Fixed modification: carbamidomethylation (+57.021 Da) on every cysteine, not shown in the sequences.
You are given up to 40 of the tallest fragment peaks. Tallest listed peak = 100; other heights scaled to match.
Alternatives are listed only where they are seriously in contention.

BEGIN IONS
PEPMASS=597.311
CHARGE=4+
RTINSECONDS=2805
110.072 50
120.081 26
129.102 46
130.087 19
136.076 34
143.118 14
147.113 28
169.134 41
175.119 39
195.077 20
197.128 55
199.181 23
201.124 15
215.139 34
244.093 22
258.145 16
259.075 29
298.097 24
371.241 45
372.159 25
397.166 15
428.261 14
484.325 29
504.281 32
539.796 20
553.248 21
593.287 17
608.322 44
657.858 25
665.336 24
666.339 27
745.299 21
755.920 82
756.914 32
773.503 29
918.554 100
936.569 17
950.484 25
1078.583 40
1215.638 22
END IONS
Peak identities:
918.554: y8
755.920: y13^2+
197.128: internal PV
110.072: imm(H)
371.241: y3
608.322: y10^2+
169.134: internal PV-CO
1078.583: y9
175.119: y1
504.281: y13^3+
259.075: b2-NH3
484.325: y4
372.159: b3-NH3
657.858: y11^2+
298.097: internal HC
244.093: internal DAG
1215.638: y10
745.299: b7-H2O
539.796: y9^2+
593.287: internal PVVHC
397.166: internal VHC
Assignment: QM(ox)LMDAGLPVVHCPSHIIPVR (0.90)
Calculated mass: 2385.2119 Da
Bond coverage: 8 of 20
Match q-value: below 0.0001
Source protein: 5-aminolevulinate synthase, non-specific, mitochondrial (ALAS1, P13196)
Residues: 513-533
Observed mass: 2385.215 Da
Residues whose order the peaks leave open: Q1-L8, P9-V10, P14-I17, P19-V20

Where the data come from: The sample: material: SDS-PAGE gel band of immunoprecipitate; treatment: immunoprecipitation with monoclonal antibody; extract: antibody pull-down, in-gel digest. Digestion: trypsin. Fragmentation technique: HCD.